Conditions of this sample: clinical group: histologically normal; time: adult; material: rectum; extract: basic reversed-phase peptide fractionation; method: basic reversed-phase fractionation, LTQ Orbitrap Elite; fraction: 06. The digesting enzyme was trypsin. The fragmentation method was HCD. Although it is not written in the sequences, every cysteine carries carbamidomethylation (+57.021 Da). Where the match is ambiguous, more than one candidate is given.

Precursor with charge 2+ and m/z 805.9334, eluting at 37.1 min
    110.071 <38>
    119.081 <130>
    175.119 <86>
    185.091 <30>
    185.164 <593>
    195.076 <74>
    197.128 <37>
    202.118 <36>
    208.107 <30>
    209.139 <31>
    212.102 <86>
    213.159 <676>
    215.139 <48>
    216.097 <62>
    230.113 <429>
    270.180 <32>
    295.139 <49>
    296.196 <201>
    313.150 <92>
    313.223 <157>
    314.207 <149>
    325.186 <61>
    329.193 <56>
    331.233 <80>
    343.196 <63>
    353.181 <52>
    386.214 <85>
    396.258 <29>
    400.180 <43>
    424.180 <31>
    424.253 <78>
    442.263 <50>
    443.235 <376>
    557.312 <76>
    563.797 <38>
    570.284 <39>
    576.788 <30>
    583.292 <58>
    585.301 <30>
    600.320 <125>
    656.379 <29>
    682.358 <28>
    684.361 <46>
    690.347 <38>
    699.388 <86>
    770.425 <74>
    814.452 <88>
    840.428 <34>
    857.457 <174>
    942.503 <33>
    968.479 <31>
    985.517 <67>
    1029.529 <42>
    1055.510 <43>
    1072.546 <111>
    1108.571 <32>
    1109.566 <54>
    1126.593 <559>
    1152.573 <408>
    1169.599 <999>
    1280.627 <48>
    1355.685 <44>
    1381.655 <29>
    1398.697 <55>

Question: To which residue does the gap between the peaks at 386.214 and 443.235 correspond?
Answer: The difference is 57.021, which corresponds to glycine (G), residue mass 57.021.

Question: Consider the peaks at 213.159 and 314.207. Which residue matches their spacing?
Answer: Delta = 101.048; match: threonine (T) (residue mass 101.048).

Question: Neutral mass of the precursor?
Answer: Evaluating 2 × (m/z − 1.00728) gives 1609.852 Da.

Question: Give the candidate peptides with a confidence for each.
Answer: {"VLTQPSQSAVR(+0.98)GGPGR": 0.99}

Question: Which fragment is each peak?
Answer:
y(1)	175.12
int. PS	185.09
a(2)	185.16
int. LT-H2O	197.13
int. TQ-CO	202.12
int. GGP	212.10
b(2)	213.16
int. LT	215.14
int. SQ	216.10
int. TQ	230.11
int. QPS-H2O	295.14
b(3)-H2O	296.20
int. QPS	313.15
b(3)	314.21
int. LTQ-H2O	325.19
y(3)	329.19
int. LTQ	343.20
y(4)	386.21
int. PSQS	400.18
b(4)-H2O	424.25
b(4)	442.26
y(5)	443.24
int. PSQSAV	570.28
y(12)-NH3++	576.79
y(6)-NH3	583.29
y(12)++	585.30
y(6)	600.32
y(7)-NH3	682.36
y(7)	699.39
y(8)	770.43
y(9)-NH3	840.43
y(9)	857.46
y(10)	985.52
y(11)	1072.55
y(12)-NH3	1152.57
y(12)	1169.60
y(13)-NH3	1280.63
y(14)	1398.70

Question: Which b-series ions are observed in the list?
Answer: b2, b3 and b4.

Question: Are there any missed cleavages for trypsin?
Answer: None.